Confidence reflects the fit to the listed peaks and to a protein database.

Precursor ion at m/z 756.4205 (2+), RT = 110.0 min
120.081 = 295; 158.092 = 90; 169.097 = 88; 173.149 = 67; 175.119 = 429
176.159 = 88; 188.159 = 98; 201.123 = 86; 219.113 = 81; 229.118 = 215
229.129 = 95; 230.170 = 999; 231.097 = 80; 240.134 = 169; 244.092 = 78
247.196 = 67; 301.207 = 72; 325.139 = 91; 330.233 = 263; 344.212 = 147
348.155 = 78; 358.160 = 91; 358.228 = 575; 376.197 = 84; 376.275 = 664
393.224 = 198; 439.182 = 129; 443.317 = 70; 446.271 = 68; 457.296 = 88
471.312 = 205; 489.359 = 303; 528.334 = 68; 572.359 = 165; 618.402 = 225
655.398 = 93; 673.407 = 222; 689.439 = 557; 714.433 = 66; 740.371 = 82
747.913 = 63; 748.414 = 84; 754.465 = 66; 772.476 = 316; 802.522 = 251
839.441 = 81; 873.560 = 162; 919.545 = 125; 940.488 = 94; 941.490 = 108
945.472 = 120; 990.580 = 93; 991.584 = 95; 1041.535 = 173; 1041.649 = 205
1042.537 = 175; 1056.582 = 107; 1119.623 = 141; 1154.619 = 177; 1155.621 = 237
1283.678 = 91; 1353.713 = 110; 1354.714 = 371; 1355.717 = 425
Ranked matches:
1) [TMT6plex]-QLTTVFAEFAR (fairly high)
Modified residues: a TMT 6/10/11-plex tag on the N-terminus; Chemical formula: C67[13C]4H111N16[15N]O19; Calculated monoisotopic mass: 1510.8347 Da; Explained intensity: 52%; Observed mass: 1510.826 Da; Residues the ladder does not order: F9-A10
Peak assignments: immonium F at 120.081, y1-NH3 at 158.092, y1 at 175.119, y2-NH3 at 229.129, whole tag at 230.170, a1 at 330.233, internal-FAE at 348.155, b1 at 358.228, y3-NH3 at 376.197, y3 at 393.224, a2 at 443.317, b2 at 471.312, b3 at 572.359, b4-H2O at 655.398, b4 at 673.407, y6 at 740.371, p-NH3^2+ at 747.913, p-NH3^2+ isotope at 748.414, b5-H2O at 754.465, b5 at 772.476, y7 at 839.441, b6 at 919.545, y8 at 940.488, y8 isotope at 941.490, b7 at 990.580, b7 isotope at 991.584, y9 at 1041.535, y9 isotope at 1042.537, b8 at 1119.623, y10 at 1154.619, y10 isotope at 1155.621

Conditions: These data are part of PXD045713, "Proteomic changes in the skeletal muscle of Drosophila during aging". The sample was prepared from Drosophila melanogaster. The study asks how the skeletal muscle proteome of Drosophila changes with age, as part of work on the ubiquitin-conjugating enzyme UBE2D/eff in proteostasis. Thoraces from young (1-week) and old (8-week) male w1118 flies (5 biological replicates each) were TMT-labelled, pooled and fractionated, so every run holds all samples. Conditions of this sample: run type: fraction series; strain: w1118; material: thorax (skeletal muscle), male; mixed conditions: age 1 week and 8 weeks; fraction: 7. The protease used was trypsin. Spectra were recorded on Orbitrap Fusion using HCD fragmentation.